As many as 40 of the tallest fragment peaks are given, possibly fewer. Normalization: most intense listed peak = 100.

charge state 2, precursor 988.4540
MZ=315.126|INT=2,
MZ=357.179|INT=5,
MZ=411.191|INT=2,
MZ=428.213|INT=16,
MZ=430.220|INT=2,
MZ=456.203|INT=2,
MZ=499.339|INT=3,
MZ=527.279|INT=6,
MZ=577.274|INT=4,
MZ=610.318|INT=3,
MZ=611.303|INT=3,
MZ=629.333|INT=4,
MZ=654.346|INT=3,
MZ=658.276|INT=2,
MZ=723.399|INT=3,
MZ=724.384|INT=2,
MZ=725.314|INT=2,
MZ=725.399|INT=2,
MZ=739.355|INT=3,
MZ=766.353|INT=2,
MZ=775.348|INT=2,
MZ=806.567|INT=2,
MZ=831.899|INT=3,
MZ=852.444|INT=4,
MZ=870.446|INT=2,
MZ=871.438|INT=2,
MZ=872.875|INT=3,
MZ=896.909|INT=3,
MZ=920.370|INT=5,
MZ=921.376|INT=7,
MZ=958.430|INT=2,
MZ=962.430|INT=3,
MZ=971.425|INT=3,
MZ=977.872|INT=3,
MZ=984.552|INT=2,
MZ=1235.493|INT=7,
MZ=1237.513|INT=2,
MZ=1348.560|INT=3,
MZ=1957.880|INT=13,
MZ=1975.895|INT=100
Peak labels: 920.370 = y7 | 1235.493 = y9 +EW | 1348.560 = y10 +I | 725.314 = y11++ +T | 315.126 = b3 +ANE | 428.213 = b4 +L | 527.279 = b5 +V | 870.446 = b8 +TIE | 411.191 = b4-NH3 | 610.318 = b6-H2O | 611.303 = b6-NH3 | 723.399 = b7-H2O | 724.384 = b7-NH3 | 852.444 = b8-H2O | 1975.895 = precursor
Candidate: ANELVTIEWNDDEHYK [90%]
Modifications: none; Monoisotopic mass: 1974.8959 Da; Mass error: -1.3 ppm; Share of listed intensity explained: 66%; Cleavages seen: 7 of 15; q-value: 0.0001; Observed mass: 1974.893 Da; Order not shown by the fragments: A1-E3, N10-K16

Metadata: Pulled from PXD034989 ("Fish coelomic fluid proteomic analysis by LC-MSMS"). The proteins had been digested by trypsin. Note that the instrument was timsTOF Pro.